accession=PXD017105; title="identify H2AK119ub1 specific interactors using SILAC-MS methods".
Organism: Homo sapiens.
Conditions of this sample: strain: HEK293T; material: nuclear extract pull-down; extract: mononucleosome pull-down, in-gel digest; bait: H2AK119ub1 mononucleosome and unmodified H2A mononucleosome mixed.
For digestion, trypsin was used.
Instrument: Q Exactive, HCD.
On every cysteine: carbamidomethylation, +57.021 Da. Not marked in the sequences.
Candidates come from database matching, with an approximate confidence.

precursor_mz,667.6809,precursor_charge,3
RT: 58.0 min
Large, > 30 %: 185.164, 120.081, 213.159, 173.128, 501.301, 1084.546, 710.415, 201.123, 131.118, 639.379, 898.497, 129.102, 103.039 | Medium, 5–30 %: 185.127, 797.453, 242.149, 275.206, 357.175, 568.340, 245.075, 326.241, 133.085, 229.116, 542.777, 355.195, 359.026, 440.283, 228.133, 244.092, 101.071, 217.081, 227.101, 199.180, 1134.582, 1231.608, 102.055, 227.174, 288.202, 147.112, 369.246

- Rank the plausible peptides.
  1) IVILDEADSM[+15.9949]TSAAQAALR[+10.0083] (prob. 0.99)

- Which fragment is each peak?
  185.127 is y_1 | 369.246 is y_3 | 440.283 is y_4 | 568.340 is y_5 | 639.379 is y_6 | 710.415 is y_7 | 797.453 is y_8 | 898.497 is y_9 | 213.159 is b_2 | 326.241 is b_3 | 185.164 is a_2 | 101.071 is immonium Q | 102.055 is immonium E

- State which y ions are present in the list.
  y1, y3, y4, y5, y6, y7, y8 and y9.

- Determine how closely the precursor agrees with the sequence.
  The expected m/z is 667.6781, making the error +4.2 ppm.

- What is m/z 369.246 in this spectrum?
  m/z 369.246: y_3, the last 3 residues (ALR), charge 1+.

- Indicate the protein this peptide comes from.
  Replication factor C subunit 4 (RFC4, P35249), residues 146 to 164.